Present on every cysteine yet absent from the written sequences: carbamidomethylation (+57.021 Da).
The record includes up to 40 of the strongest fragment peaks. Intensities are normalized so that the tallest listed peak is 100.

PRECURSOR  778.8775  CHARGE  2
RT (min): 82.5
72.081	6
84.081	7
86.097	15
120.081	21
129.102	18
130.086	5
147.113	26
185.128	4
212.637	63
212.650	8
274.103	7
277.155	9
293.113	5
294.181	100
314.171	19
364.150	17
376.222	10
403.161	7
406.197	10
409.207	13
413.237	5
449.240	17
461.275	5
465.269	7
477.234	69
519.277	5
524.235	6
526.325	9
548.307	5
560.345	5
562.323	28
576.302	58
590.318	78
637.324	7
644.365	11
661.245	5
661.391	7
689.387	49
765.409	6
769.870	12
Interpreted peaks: {"147.113": "y1", "294.181": "y2", "409.207": "y3", "524.235": "y4", "637.324": "y5", "765.409": "y6", "274.103": "b3", "129.102": "y1-H2O", "130.086": "y1-NH3", "277.155": "y2-NH3", "403.161": "b4-H2O", "661.245": "b6-H2O", "769.870": "precursor-H2O(2+)", "364.150": "internal-SFE", "84.081": "imm K-NH3", "86.097": "imm L/I", "120.081": "imm F"}
Match: EGSFEEIKLDDFK 0.99
Mass error: -0.1 ppm; Cleavages seen: 7 of 12; Source protein: Peroxiredoxin (Alkyl hydroperoxide reductase subunit C) (CNAG_03482, J9VQF1); Residues the ladder does not order: E1-S3, F4-I7

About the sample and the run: This one is from Cryptococcus neoformans VNI. Proteolysis: trypsin. Which instrument? Q Exactive HF.